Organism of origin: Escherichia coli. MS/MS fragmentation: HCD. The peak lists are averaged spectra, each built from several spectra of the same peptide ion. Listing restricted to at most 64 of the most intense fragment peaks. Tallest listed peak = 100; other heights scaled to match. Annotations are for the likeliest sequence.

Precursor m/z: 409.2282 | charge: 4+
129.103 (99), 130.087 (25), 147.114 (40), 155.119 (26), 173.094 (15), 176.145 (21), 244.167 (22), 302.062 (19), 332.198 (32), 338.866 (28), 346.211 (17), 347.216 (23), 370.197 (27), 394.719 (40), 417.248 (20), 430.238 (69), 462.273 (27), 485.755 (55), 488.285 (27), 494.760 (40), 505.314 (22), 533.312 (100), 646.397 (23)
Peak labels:
147.11,y1
346.21,y3
417.25,y4
488.29,y5
394.72,y8++
430.24,y9++
494.76,y10++
462.27,b4
533.31,b5
646.40,b6
129.10,y1-H2O
130.09,y1-NH3
485.76,y10-H2O++
505.31,a5
Potential peptides:
1) KVYAAIEAGDKAAAQK (0.99)
Modifications: none | Matched intensity: 74% | Cleavages seen: 9 of 15 | From protein: Small ribosomal subunit protein bS20 (rpsT, P0A7U7) | Residues: 34-49